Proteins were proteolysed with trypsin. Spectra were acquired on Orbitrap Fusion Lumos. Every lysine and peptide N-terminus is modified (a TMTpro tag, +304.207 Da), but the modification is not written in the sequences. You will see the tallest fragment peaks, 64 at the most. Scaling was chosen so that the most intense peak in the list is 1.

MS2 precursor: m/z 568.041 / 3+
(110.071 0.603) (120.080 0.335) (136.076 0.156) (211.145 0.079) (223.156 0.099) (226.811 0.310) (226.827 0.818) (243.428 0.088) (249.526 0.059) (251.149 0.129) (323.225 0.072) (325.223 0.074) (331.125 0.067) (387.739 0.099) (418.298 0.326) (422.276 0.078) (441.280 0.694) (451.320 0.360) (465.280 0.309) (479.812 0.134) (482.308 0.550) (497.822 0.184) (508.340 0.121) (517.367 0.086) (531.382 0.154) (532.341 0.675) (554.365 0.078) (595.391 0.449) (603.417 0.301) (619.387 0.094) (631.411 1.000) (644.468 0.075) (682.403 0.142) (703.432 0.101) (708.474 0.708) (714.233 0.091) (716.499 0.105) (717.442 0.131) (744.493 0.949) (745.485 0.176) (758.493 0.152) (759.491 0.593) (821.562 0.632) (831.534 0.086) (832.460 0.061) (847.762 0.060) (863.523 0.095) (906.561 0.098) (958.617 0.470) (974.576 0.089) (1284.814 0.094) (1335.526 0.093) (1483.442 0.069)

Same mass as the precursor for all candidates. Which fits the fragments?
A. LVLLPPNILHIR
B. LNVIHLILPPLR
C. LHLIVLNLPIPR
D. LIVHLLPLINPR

B, sequence LNVIHLILPPLR.

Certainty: very high, 99%
Peak assignments: {"482.31": "y4", "595.39": "y5", "708.47": "y6", "821.56": "y7", "958.62": "y8", "479.81": "y8 2+", "1284.81": "y11", "418.30": "b1", "532.34": "b2", "631.41": "b3", "744.49": "b4", "441.28": "b5 2+", "497.82": "b6 2+", "554.37": "b7 2+", "465.28": "y4-NH3", "603.42": "a3", "716.50": "a4", "211.15": "LP internal", "223.16": "IH-CO internal", "251.15": "IH internal", "110.07": "imm(H)"}